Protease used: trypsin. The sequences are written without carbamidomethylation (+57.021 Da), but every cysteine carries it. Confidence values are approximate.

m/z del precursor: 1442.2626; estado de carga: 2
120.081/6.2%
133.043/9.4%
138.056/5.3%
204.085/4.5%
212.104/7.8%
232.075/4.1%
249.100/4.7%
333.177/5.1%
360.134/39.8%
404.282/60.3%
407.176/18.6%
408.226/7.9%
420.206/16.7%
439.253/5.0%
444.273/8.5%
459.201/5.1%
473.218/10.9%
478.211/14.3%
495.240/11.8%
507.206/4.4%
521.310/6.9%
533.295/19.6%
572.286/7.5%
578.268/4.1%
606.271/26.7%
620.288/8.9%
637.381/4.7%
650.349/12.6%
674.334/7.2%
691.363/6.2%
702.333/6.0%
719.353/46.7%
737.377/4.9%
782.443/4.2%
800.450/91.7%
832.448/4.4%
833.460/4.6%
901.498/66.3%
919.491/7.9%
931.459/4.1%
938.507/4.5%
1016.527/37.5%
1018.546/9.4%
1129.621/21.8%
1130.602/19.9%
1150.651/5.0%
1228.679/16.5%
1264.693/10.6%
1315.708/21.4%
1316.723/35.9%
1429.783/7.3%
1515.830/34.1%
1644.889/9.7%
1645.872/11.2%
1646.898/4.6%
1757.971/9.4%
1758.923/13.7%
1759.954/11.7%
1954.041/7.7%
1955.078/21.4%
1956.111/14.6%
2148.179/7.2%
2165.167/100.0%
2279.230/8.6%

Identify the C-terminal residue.
That is lysine (K).

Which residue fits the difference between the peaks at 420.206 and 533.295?
Delta = 113.089; match: leucine or isoleucine (L/I) (residue mass 113.084).

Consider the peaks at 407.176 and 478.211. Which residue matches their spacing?
It works out to 71.035, which fits alanine (A) (residue mass 71.037).

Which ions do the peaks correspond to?
333.177 [y3 +GEK]; 420.206 [y4 +S]; 533.295 [y5 +L]; 800.450 [y8 +PGI]; 901.498 [y9 +T]; 1016.527 [y10 +D]; 1129.621 [y11 +I]; 1228.679 [y12 +V]; 1315.708 [y13 +S]; 1515.830 [y15 +SI]; 1644.889 [y16 +E]; 1757.971 [y17 +L]; 2165.167 [y21]; 407.176 [b3 +FVC]; 478.211 [b4 +A]; 606.271 [b5 +Q]; 719.353 [b6 +L]; 782.443 [y8-H2O]; 702.333 [b6-NH3]; 691.363 [a6]; 212.104 [int. PN]; 232.075 [int. CA]; 360.134 [int. CAQ]; 408.226 [int. PNPV]; 439.253 [int. PVLE]; 459.201 [int. VCAQ]; 473.218 [int. CAQL]; 521.310 [int. PNPVL]; 650.349 [int. PNPVLE]; 120.081 [Imm-F]; 133.043 [Imm-C(cam)]

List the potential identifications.
FVCAQLPNPVLESISVIDTPGILSGEK, firm, 99%